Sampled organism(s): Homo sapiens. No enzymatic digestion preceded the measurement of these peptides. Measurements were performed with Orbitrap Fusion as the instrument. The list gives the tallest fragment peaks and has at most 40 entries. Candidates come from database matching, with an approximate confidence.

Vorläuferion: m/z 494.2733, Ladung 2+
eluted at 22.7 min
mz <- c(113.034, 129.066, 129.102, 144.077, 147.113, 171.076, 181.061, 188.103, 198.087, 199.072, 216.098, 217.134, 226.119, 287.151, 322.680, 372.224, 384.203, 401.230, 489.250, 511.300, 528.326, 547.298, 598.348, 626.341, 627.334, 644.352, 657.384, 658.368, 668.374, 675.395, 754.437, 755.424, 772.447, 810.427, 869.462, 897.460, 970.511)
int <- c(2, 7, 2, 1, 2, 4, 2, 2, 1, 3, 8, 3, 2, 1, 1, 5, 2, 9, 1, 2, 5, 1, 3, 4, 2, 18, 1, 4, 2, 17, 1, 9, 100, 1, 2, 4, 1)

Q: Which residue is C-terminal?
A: That is lysine (K).

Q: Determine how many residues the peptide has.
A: The peptide has 8 residues.

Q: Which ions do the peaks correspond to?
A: y1-H2O 129.102 | y1 147.113 | a2 188.103 | b2-H2O 198.087 | b2-NH3 199.072 | b2 216.098 | int(PQ) 226.119 | y3 372.224 | int(PFR) 401.230 | y4-NH3 511.300 | y4 528.326 | int(PFRPQ) 626.341 | y5-NH3 658.368 | y5 675.395 | y6-NH3 755.424 | y6 772.447 | y7-NH3 869.462

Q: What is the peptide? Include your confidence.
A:
1) TNPFRPQK: 0.99

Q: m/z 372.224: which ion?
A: The peak at m/z 372.224 comes from y3, that is, the last 3 residues (PQK), charge 1+.

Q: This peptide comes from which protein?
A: Guanine nucleotide-binding protein G(I)/G(S)/G(O) subunit gamma-5B (GNG5B, A0A804HLA8), residues 56 to 63 (shared; other genes: 1).

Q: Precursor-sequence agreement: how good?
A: Error in ppm: +2.3 (calculated m/z 494.2722).

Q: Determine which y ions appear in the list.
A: y1, y3, y4, y5 and y6.